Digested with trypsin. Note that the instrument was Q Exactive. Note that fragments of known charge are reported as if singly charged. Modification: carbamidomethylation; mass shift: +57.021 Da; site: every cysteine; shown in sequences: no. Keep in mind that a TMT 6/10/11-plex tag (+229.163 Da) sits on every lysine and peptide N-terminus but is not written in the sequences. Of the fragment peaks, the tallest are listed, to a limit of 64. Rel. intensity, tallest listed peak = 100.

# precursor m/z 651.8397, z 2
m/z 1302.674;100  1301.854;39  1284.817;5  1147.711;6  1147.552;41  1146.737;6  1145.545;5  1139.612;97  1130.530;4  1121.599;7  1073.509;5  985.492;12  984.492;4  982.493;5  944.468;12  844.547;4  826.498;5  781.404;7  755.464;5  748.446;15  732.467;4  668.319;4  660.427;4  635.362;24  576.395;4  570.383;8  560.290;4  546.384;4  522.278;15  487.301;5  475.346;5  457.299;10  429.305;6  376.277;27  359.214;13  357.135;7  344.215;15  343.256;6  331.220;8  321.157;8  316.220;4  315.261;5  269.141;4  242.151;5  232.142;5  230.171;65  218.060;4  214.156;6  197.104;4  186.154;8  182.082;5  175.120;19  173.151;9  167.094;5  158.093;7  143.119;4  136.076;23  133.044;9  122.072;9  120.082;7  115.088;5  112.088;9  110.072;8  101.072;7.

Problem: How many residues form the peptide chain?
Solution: 8 amino acid residues.

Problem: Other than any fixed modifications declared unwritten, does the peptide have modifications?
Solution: None.

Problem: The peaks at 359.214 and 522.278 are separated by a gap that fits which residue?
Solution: The gap comes to 163.064. The residue that fits is tyrosine (Y), residue mass 163.063.

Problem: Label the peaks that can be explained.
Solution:
182.082: y1
668.319: y5
781.404: y6
944.468: y7
359.214: b1
522.278: b2
635.362: b3
748.446: b4
1121.599: b7
321.157: y2-NH3
331.220: a1
1302.674: precursor
112.088: imm. R-NH3
133.044: imm. C(cam)
136.076: imm. Y
230.171: whole tag

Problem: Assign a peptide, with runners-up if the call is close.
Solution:
1. EYLLCGRY (prob. 98%)

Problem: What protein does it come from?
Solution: Ornithine carbamoyltransferase (argF, Q0K783), residues 300 to 307.

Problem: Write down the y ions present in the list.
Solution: y1, y5, y6 and y7.